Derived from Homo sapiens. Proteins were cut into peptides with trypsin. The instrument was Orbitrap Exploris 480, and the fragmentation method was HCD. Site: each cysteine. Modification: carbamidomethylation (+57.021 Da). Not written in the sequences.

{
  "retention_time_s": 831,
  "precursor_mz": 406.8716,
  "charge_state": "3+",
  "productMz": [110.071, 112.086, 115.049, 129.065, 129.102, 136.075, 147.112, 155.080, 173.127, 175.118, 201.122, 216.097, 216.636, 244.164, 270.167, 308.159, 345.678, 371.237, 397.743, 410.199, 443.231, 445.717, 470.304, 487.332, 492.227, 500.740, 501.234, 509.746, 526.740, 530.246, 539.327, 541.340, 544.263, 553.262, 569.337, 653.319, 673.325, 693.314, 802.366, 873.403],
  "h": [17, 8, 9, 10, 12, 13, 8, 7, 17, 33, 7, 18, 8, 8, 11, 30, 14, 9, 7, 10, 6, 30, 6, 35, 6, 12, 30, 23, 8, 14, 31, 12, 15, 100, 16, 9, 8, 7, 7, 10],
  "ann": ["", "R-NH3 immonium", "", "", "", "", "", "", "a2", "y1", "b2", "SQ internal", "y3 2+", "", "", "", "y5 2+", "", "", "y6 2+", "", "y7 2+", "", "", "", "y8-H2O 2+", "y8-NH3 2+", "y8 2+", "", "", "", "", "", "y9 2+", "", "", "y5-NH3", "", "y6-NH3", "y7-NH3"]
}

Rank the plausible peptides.
LSQAEEETRR
Match probability: 99%

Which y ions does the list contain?
y1, y3, y5, y6, y7, y8 and y9.